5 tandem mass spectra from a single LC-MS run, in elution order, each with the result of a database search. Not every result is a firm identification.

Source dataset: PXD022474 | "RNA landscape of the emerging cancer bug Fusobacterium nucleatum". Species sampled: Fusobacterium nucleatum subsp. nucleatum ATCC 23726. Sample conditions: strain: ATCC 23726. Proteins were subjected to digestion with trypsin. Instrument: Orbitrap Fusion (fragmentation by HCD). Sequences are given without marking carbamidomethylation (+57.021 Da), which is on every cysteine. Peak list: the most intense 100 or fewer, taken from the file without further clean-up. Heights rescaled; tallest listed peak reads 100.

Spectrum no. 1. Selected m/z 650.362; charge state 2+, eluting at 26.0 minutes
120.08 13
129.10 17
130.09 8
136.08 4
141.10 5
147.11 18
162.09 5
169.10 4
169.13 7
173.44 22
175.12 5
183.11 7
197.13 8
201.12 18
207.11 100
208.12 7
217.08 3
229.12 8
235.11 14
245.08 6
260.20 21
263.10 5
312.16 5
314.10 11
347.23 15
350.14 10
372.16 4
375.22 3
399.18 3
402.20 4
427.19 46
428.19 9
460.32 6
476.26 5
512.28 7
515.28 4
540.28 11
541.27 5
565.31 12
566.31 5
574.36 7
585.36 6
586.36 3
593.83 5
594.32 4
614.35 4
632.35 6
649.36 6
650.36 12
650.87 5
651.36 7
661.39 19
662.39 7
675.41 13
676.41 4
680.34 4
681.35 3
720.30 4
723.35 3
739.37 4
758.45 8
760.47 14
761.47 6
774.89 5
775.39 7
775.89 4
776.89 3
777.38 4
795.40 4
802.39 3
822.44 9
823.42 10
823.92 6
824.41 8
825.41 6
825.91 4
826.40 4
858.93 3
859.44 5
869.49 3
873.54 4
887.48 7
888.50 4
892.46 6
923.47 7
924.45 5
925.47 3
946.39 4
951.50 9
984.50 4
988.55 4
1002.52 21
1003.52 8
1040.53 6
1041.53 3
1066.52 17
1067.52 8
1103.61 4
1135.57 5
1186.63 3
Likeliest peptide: [Delta:H(2)C(2)]-IGDDLVGKTDLK [fairly high, 85%]; else something unlisted [very low, 15%]
Explained peaks:
mz,ion
427.19,b4
260.20,y2
661.39,y6
147.11,y1
129.10,y1-H2O
760.47,y7
650.36,prec²⁺
540.28,b5
428.19,b4 isotope
197.13,b2
130.09,y1-NH3
662.39,y6 isotope
169.13,a2
1040.53,b10
761.47,y7 isotope
476.26,y4
312.16,b3
873.54,y8
1103.61,y10
988.55,y9
402.20,internal GKTD
375.22,y3
1041.53,b10 isotope

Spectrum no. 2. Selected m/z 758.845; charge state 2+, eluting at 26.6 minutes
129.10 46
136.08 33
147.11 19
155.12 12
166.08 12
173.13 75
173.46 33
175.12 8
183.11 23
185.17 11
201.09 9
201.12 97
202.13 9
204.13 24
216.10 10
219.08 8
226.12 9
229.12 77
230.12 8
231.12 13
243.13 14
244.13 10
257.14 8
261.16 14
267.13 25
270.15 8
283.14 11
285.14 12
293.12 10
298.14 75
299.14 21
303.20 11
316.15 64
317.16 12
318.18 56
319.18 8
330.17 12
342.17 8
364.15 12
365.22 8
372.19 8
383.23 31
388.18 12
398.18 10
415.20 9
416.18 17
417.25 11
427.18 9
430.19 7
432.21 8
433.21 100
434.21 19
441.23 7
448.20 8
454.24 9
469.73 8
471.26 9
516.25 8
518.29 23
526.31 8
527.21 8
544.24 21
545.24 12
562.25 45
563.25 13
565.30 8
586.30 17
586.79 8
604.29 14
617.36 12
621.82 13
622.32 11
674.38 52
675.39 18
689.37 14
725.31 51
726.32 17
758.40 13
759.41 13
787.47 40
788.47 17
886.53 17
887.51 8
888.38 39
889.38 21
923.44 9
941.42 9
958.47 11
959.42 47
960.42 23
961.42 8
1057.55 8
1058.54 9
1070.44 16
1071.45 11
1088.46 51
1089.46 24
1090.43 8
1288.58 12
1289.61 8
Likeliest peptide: LDSIEAYYEN[Deamidated]GNK [high, 99%]
Explained peaks:
mz,ion
433.21,y4
201.12,a2
229.12,b2
298.14,b3-H2O
316.15,b3
318.18,y3
725.31,y6
1088.46,y9
959.42,y8
129.10,y1-H2O
562.25,y5
888.38,y7
136.08,immonium Y
1089.46,y9 isotope
960.42,y8 isotope
889.38,y7 isotope
544.24,y5-H2O
299.14,b3-H2O isotope
434.21,y4 isotope
147.11,y1
726.32,y6 isotope
416.18,y4-NH3
1070.44,y9-H2O
261.16,y2
243.13,internal IE
317.16,b3 isotope
1288.58,y11
330.17,internal SIE
364.15,internal EAY
1071.45,y9-H2O isotope
244.13,y2-NH3
293.12,internal YE
398.18,internal AYY
201.09,internal EA
941.42,y8-H2O
202.13,a2 isotope
319.18,y3 isotope
961.42,y8 2nd isotope
230.12,b2 isotope
527.21,internal EAYY

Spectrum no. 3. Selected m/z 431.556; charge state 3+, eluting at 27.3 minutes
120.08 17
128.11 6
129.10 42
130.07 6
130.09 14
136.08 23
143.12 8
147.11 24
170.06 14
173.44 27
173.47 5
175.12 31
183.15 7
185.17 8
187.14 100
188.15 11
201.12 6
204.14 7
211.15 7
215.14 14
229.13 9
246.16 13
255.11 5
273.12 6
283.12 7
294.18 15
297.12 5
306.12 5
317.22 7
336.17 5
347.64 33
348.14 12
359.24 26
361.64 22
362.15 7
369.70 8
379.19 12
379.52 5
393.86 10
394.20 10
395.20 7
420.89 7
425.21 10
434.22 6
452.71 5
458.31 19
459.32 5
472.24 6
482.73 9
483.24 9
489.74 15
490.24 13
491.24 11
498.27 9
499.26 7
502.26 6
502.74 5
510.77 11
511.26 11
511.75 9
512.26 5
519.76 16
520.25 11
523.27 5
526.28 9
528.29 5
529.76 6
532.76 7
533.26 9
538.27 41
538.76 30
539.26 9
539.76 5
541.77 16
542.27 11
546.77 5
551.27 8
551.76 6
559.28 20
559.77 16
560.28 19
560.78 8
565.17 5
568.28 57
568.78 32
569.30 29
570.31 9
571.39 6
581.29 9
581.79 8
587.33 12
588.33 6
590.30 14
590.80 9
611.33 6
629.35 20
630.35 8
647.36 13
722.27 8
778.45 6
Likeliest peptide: IPTNEELVIAR + a calcium ion in place of two protons (+37.947 Da) (site open) [fairly high, 90%]
Explained peaks:
mz,ion
175.12,y1
359.24,y3
458.31,y4
541.77,y9²⁺
294.18,b3-H2O
590.30,y10²⁺
246.16,y2
542.27,y9²⁺ isotope
393.86,y10³⁺
394.20,y10³⁺ isotope
425.21,y7-H2O²⁺
229.13,y2-NH3
590.80,y10²⁺ isotope
533.26,y9-NH3²⁺
581.29,y10-H2O²⁺
482.73,y8-NH3²⁺
722.27,b6
581.79,y10-H2O²⁺ isotope
369.70,y6²⁺
183.15,a2
532.76,y9-H2O²⁺
211.15,b2
571.39,y5
434.22,y7²⁺
459.32,y4 isotope

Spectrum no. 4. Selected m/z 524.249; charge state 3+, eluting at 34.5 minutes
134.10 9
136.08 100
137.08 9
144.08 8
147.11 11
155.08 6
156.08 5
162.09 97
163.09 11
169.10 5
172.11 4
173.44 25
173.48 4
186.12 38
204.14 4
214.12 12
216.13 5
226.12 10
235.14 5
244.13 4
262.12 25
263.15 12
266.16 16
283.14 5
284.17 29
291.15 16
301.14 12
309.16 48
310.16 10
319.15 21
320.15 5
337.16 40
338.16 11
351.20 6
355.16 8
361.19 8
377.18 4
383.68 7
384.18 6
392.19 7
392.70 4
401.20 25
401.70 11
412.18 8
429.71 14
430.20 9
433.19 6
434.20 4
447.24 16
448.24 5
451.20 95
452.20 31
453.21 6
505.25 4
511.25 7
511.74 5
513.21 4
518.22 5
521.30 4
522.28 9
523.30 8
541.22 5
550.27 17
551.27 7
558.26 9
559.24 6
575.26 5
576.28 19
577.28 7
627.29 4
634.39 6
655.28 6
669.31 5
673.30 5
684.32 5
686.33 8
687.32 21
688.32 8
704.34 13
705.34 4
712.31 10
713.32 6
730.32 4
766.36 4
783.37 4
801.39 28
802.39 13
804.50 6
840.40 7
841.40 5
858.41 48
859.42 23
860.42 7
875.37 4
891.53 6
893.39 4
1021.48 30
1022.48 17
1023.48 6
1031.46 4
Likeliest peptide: [Acetyl]-FFNVYGPQEYHK [fairly high, 90%]
Explained peaks:
mz,ion
136.08,immonium Y
162.09,a1
451.20,b3
858.41,y7
309.16,a2
337.16,b2
186.12,internal NV-CO
452.20,b3 isotope
1021.48,y8
284.17,y2
801.39,y6
401.20,y6²⁺
262.12,internal FN
859.42,y7 isotope
319.15,b2-H2O
687.32,y5-NH3
576.28,y4
550.27,b4
1022.48,y8 isotope
266.16,y2-H2O
447.24,y3
429.71,y7²⁺
704.34,y5
802.39,y6 isotope
214.12,internal NV
147.11,y1
401.70,y6²⁺ isotope
163.09,a1 isotope
338.16,b2 isotope
310.16,a2 isotope
226.12,internal PQ
137.08,immonium Y isotope
686.33,y5-H2O
412.18,internal GPQE
355.16,internal PQE
688.32,y5-NH3 isotope
361.19,internal FNV
511.25,y8²⁺
392.19,y6-H2O²⁺
551.27,b4 isotope
860.42,y7 2nd isotope
577.28,y4 isotope
840.40,y7-H2O
453.21,b3 2nd isotope
1023.48,y8 2nd isotope
433.19,b3-H2O
655.28,internal PQEYH
155.08,internal GP
518.22,internal PQEY
448.24,y3 isotope
283.14,internal GPQ
320.15,b2-H2O isotope
705.34,y5 isotope
392.70,y6-H2O²⁺ isotope

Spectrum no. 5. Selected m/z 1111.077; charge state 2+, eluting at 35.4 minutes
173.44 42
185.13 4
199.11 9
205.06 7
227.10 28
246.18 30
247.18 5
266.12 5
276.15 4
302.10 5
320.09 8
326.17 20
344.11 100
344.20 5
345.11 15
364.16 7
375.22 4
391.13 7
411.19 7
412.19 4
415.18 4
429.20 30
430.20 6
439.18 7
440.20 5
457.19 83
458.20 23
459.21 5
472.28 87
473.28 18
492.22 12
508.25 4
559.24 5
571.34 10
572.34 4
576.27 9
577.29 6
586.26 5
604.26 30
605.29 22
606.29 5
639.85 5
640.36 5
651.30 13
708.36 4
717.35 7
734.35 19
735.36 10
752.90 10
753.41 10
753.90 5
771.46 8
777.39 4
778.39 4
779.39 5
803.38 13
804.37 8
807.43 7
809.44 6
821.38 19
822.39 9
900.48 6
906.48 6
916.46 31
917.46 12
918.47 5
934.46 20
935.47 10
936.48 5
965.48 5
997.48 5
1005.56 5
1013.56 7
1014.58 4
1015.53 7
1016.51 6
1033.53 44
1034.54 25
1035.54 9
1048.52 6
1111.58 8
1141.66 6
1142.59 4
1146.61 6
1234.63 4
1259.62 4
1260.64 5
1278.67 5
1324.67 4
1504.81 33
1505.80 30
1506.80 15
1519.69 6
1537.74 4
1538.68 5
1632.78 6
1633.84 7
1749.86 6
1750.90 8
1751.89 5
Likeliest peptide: [Acetyl]-ADDLFIPEHQLESIVPEVK [low, 45%]; else [Acetyl]-ADDLFLPEHQLESIVPEVK [low, 45%]
Explained peaks (top candidate):
mz,ion
344.11,b3
472.28,y4
457.19,b4
1504.81,y13
1505.80,y13 isotope
246.18,y2
604.26,b5
429.20,a4
227.10,internal PE
458.20,b4 isotope
326.17,internal VPE
473.28,y4 isotope
1506.80,y13 2nd isotope
345.11,b3 isotope
492.22,internal PEHQ
752.90,y13²⁺
571.34,y5
753.41,y13²⁺ isotope
199.11,internal PE-CO
771.46,y7
717.35,b6
439.18,b4-H2O
364.16,internal PEH
1141.66,y10
1519.69,b13-H2O
809.44,y14²⁺
1749.86,b15
430.20,a4 isotope
1632.78,b14-H2O
586.26,b5-H2O
266.12,internal HQ
639.85,y11²⁺
753.90,y13²⁺ 2nd isotope
247.18,y2 isotope
375.22,y3
1537.74,b13
572.34,y5 isotope